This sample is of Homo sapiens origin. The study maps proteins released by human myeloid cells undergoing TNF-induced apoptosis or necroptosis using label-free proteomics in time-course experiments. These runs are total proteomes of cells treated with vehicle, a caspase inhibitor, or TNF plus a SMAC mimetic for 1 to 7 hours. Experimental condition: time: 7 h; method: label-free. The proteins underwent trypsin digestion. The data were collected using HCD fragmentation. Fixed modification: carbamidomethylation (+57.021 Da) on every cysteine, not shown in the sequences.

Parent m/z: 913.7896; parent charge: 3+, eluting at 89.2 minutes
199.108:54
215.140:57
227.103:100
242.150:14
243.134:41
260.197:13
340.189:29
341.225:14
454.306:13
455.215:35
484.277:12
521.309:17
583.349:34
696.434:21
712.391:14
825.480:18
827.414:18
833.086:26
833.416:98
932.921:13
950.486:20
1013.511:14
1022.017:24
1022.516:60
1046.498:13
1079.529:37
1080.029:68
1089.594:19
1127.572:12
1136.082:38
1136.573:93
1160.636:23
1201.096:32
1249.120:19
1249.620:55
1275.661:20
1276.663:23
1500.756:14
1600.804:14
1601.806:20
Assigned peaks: a2 (215.140), b2 (243.134), y2 (260.197), b3 (340.189), internal PELD (455.215), y4 (521.309), y24 3+ (833.086), y20-NH3 2+ (1013.511), y20 2+ (1022.017), y21 2+ (1079.529), y21 2+ iso1 (1080.029), y10 (1089.594), y22-NH3 2+ (1127.572), y22 2+ (1136.082), y11 (1160.636), y24 2+ (1249.120), y24 2+ iso1 (1249.620), y12 (1275.661), y12 iso1 (1276.663), y15 (1600.804), y15 iso1 (1601.806)
Ranking: {"IEPELDGSAQVTSHDASTN[-17.0265]GLINFIK": "35%", "other": "65%"}